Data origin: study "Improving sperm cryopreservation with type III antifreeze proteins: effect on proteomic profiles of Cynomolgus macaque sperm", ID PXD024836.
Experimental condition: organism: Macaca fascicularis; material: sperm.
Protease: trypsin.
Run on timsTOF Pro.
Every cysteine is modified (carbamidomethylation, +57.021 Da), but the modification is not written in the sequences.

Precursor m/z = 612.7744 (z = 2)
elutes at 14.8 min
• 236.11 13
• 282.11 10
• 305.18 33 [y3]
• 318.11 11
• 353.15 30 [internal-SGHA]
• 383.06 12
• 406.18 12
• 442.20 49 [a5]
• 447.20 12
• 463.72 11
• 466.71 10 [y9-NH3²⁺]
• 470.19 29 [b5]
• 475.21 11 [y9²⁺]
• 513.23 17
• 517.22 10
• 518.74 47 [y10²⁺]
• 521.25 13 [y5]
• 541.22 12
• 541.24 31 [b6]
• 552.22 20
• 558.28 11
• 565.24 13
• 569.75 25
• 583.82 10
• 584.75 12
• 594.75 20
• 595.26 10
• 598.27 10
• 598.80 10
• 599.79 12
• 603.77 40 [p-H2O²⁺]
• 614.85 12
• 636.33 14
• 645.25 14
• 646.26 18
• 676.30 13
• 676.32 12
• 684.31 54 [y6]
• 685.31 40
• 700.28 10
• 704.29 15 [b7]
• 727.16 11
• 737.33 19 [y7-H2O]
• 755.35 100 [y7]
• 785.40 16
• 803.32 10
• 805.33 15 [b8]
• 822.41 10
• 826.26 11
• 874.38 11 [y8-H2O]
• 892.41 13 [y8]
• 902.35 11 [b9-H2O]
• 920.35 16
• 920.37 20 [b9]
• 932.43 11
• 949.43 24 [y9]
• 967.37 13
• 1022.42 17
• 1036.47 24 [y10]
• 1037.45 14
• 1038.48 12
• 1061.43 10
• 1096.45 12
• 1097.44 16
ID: STSGHAYTDTGK
Assignment confidence: secure, 99%
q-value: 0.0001 | Observed mass: 1223.534 Da | Termini: one end was not made by the enzyme